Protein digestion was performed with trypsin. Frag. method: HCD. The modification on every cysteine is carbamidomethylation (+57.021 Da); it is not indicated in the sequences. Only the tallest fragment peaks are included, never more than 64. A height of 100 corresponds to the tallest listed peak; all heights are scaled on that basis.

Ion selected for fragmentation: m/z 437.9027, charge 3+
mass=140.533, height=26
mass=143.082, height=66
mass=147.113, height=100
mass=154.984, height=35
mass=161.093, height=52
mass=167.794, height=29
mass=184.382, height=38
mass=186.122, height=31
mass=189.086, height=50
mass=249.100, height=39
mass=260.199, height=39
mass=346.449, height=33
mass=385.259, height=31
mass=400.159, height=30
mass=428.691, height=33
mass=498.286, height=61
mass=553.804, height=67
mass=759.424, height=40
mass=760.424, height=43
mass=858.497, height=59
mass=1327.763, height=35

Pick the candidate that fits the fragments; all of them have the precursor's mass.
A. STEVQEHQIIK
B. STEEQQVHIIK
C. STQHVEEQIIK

Answer: C
Matched b and y fragment ions: 3 for A, 3 for B and 6 for C.

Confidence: 99%
Explained peaks:
147.113  y1
161.093  a2
189.086  b2
260.199  y2
498.286  y8++
553.804  y9-NH3++
759.424  y6
858.497  y7